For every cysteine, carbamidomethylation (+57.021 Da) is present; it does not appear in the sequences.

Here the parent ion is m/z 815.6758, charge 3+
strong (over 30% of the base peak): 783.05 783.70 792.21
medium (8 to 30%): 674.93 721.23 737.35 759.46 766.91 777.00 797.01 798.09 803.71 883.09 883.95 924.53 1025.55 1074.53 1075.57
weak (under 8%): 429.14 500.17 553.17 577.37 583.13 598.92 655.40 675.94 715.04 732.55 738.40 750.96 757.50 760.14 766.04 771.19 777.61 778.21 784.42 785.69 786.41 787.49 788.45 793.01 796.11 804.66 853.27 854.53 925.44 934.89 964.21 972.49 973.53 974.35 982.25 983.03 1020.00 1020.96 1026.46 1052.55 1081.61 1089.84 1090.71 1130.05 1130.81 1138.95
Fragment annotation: [(577.37, "y5"), (674.93, "y11++"), (732.55, "y12++"), (797.01, "y13++"), (854.53, "y14++"), (883.09, "y15++"), (973.53, "y16++"), (1074.53, "y18++"), (792.21, "y20+++"), (853.27, "b8"), (982.25, "b9"), (934.89, "b16++"), (1020.00, "b18++"), (924.53, "y16-H3PO4++"), (1025.55, "y18-H3PO4++"), (783.05, "precursor-H3PO4+++")]
Candidates:
  APESDT[Phospho]GDEDQDQERDAVFLK | 85%
  APES[Phospho]DTGDEDQDQERDAVFLK | 10%
Too few site-determining ions to place the modification firmly.
Modified residues: phosphorylation on T6
Chemical formula: C97H150N27O45P
Monoisotopic mass: 2444.0017 Da
Error: +1.6 ppm
Intensity explained: 45%
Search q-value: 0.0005
Taxon: Mus musculus
Order not shown by the fragments: P2-E3, S4-D5, Q11-D16, A17-V18, F19-K21

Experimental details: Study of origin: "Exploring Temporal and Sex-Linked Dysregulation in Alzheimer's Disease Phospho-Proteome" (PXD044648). Biological source: Mus musculus. Hippocampus lysed in 2% SDS with protease/phosphatase inhibitors, FASP digestion with LysC/trypsin, C18 desalting, TiO2 phosphopeptide enrichment; 300 ng injected, randomized; NanoAcquity UPLC with Orbitrap Elite LC-MS/MS. Experimental condition: material: hippocampus; time: 9 months of age; extract: TiO2-enriched phosphopeptides. Protease for the digest: trypsin. How were the spectra acquired? On LTQ Orbitrap Elite, using CID. Expect fragment mass errors of up to 0.5 m/z.